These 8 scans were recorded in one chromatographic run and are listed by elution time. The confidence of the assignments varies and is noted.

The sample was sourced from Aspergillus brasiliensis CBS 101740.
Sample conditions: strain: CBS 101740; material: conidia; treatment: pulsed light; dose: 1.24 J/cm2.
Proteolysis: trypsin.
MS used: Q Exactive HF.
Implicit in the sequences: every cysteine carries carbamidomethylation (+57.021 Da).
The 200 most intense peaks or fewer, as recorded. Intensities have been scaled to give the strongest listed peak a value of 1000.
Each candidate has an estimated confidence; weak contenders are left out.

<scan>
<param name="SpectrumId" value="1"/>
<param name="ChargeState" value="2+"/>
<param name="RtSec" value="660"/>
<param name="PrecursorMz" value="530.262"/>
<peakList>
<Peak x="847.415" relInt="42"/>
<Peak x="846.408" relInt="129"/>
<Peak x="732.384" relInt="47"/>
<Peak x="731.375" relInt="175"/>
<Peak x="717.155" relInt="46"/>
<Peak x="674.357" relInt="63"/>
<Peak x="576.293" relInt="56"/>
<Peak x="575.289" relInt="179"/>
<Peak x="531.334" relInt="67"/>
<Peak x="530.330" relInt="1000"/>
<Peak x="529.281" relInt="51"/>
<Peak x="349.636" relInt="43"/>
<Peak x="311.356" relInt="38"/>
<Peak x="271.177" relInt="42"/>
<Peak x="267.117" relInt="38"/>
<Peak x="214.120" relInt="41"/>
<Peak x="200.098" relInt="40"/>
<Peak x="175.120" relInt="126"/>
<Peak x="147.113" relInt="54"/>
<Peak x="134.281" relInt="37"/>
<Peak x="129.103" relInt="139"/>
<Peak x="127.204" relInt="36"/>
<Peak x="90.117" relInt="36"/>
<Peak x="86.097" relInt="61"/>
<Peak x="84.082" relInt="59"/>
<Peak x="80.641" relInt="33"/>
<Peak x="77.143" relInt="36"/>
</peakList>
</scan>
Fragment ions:
y(6)	575.289
y(8)	731.375
y(9)	846.408
y(1)	175.120
y(7)	674.357
y(6) isotope	576.293
y(8) isotope	732.384
y(9) isotope	847.415
b(3)	214.120
Candidates:
1. GGVDGVTNGGAR 0.90
Calculated monoisotopic mass: 1058.5105 Da | Observed mass: 1058.509 Da

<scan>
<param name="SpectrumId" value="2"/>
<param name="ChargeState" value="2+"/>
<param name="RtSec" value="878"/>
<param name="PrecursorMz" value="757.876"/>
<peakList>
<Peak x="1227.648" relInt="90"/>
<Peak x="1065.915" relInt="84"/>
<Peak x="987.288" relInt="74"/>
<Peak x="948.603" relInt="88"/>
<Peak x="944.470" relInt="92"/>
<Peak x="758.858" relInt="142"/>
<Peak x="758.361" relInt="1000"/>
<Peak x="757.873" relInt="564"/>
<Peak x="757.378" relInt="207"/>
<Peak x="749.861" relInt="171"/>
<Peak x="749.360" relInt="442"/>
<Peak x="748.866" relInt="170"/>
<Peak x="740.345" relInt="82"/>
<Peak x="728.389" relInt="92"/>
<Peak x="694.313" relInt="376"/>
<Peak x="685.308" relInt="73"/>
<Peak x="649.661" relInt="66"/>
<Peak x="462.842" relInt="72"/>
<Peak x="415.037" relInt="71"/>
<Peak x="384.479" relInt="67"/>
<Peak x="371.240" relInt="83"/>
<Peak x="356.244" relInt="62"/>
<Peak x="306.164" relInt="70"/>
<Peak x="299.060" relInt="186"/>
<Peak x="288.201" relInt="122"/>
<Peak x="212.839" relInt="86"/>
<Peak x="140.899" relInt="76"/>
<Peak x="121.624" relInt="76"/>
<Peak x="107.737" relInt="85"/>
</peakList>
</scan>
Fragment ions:
precursor^2+	757.873
precursor-NH3^2+	749.360
precursor-NH3^2+ isotope	749.861
precursor-H2O^2+	748.866
y(6)	728.389
y(8)	944.470
y(3)	371.240
Candidates:
1. QQEGKSEDEIPVR 0.90
Calculated monoisotopic mass: 1513.7372 Da | Observed mass: 1513.737 Da

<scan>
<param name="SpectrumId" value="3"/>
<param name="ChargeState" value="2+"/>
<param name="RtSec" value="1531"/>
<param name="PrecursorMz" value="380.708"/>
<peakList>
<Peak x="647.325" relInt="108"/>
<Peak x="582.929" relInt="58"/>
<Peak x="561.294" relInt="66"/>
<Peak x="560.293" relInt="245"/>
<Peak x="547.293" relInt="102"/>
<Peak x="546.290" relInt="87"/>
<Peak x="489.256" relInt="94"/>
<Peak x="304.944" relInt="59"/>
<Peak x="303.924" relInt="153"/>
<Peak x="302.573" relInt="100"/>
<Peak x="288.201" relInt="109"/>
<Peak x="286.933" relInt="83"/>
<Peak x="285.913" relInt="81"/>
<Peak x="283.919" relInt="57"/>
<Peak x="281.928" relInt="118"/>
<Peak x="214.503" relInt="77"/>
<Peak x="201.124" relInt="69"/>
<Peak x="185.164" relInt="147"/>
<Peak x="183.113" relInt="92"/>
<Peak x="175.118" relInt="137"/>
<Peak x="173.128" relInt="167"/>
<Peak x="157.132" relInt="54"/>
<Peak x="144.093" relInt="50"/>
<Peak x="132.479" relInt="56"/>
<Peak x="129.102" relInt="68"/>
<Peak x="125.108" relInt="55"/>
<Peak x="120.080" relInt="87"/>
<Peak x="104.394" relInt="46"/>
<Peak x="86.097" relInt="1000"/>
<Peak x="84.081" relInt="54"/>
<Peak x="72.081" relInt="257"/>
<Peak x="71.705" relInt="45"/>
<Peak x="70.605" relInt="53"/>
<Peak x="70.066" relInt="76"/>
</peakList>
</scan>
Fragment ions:
immonium L/I	86.097
y(5)	560.293
a(2)	173.128
y(1)	175.118
y(6)	647.325
y(4)	489.256
b(2)-H2O	183.113
b(2)	201.124
y(5) isotope	561.294
Candidates:
1. LSAAGWR 0.98
Calculated monoisotopic mass: 759.4028 Da | Observed mass: 759.401 Da

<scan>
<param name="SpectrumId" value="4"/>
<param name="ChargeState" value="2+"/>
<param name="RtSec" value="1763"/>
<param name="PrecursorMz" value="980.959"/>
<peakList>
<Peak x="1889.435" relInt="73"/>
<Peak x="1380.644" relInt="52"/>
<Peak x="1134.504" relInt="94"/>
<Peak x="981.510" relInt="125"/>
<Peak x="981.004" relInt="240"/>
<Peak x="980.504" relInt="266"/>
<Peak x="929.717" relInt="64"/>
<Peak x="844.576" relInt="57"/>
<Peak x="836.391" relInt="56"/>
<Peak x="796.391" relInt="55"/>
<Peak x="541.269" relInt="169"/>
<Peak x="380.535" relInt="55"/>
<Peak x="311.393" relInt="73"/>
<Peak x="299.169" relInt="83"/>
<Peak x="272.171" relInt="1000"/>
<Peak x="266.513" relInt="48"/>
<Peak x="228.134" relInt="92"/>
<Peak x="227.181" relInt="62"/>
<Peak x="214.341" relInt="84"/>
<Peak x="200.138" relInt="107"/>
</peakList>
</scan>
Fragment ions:
y(2)	272.171
y(5)	541.269
a(2)	200.138
y(11)	1134.504
b(2)	228.134
b(3)	299.169
Candidates:
1. NIASQGGQASSGSFQPGDPR 0.90
Calculated monoisotopic mass: 1959.9035 Da | Observed mass: 1959.903 Da

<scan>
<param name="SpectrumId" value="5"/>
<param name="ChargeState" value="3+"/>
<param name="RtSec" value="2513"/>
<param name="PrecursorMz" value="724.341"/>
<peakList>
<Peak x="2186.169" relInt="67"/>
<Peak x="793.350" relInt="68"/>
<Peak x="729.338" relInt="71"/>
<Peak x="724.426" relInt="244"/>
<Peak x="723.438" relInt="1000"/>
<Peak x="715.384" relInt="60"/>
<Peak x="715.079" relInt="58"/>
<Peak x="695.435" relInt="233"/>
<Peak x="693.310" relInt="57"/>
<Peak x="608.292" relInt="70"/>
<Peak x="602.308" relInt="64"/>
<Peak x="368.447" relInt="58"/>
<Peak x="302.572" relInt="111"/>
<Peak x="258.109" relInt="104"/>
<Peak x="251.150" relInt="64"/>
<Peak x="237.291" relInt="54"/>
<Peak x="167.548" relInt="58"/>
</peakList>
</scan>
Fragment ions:
b(10)^2+	608.292
y(6)	793.350
b(5)	602.308
b(6)	715.384
Candidates:
1. VHDHLLLEEEYVENM[Oxidation]ER 0.90
Calculated monoisotopic mass: 2170.0001 Da | Observed mass: 2170.001 Da

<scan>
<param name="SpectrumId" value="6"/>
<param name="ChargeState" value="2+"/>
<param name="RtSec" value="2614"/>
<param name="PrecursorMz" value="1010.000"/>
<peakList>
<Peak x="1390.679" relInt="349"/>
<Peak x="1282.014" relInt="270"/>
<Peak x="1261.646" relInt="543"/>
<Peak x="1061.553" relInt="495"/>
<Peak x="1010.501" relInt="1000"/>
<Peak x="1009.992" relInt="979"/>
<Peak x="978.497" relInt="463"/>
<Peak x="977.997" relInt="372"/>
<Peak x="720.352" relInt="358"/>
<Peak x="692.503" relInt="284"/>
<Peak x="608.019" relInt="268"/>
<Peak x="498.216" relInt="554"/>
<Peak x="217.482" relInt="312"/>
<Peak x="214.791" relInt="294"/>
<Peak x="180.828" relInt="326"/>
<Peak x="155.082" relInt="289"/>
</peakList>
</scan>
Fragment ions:
b(5)-H2O	498.216
y(12)	1261.646
y(10)	1061.553
precursor-CH4SO^2+ isotope	978.497
precursor-CH4SO^2+	977.997
y(6)	720.352
y(13)	1390.679
Candidates:
1. ELSADLEAEGGVKSPEM[Oxidation]LK 0.60
Observed mass: 2017.985 Da

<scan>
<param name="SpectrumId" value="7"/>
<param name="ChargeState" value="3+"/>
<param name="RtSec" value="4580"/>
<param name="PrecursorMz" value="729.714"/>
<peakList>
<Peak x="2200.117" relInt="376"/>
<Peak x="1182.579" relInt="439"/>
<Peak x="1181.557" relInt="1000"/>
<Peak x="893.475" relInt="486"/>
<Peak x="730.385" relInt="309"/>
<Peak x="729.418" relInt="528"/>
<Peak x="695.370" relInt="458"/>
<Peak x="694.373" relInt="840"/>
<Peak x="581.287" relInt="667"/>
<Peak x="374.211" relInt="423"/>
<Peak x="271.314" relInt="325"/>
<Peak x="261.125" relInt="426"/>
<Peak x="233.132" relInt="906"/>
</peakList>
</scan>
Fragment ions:
y(11)	1181.557
a(2)	233.132
y(6)	694.373
y(5)	581.287
b(7)	893.475
b(2)	261.125
b(3)	374.211
Candidates:
1. M[Oxidation]IIYKDIISGDEVLADTFK 0.90
Calculated monoisotopic mass: 2186.1181 Da | Observed mass: 2186.120 Da

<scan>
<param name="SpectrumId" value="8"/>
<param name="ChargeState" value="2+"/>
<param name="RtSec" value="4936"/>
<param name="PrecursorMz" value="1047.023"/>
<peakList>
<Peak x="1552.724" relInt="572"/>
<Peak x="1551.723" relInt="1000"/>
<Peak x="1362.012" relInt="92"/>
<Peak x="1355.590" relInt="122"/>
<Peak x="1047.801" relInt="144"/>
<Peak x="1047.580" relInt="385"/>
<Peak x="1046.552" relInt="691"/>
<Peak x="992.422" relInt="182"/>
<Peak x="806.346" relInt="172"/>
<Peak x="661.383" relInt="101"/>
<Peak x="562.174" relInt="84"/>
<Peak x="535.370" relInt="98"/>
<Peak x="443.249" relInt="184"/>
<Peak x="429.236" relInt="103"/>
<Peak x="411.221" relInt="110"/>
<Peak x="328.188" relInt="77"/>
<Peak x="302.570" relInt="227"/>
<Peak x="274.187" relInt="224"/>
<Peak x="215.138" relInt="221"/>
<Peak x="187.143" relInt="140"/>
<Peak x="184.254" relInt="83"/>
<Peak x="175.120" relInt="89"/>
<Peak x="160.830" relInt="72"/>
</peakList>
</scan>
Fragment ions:
y(13)	1551.723
y(13) isotope	1552.724
y(2)	274.187
b(2)	215.138
b(4)	443.249
y(8)	992.422
y(7)	806.346
a(2)	187.143
y(11)	1355.590
internal-DVPV	411.221
internal-TLDV	429.236
y(1)	175.120
internal-LDV	328.188
Candidates:
1. LTLDVPVYTVWGACEDVR 0.90
Calculated monoisotopic mass: 2092.0299 Da | Observed mass: 2092.031 Da